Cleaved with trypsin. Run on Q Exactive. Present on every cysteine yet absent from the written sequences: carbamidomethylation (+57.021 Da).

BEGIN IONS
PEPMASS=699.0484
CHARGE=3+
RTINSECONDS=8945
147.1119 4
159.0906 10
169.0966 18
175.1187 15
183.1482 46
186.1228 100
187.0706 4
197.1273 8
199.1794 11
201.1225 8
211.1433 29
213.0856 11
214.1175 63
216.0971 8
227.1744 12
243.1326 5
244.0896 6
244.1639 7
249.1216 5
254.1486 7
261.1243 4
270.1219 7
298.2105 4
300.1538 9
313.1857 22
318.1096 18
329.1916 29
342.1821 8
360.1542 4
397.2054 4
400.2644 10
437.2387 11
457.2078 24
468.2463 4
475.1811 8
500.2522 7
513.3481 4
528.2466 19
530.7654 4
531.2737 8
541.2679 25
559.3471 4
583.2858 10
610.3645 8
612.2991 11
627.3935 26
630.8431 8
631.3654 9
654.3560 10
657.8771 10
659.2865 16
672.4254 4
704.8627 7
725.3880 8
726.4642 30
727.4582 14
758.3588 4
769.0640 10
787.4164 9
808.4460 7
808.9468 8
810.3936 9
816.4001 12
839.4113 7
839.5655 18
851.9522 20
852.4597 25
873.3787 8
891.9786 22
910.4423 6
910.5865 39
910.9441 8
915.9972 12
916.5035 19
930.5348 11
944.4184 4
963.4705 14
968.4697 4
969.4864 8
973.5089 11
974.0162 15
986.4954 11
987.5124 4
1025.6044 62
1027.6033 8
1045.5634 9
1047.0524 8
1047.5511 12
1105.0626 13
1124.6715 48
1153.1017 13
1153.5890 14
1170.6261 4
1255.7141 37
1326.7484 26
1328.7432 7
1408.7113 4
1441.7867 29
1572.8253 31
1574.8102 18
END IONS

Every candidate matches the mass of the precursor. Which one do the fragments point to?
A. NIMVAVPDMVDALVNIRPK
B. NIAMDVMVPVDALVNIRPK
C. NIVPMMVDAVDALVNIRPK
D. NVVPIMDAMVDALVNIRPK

D, sequence NVVPIMDAMVDALVNIRPK.

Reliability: 99%
Assigned peaks:
147.11: y(1)
186.12: a(2)
214.12: b(2)
244.16: y(2)
300.15: int. DAL
313.19: b(3)
318.11: int. MDA
342.18: int. PIM
360.15: int. IMD
400.26: y(3)
457.21: int. PIMD
513.35: y(4)
528.25: int. PIMDA
610.36: y(5)-NH3
627.39: y(5)
654.36: b(6)
659.29: int. PIMDAM
726.46: y(6)
891.98: y(16)²⁺
910.59: y(8)
1025.60: y(9)
1124.67: y(10)
1255.71: y(11)
1326.75: y(12)
1441.79: y(13)
1572.83: y(14)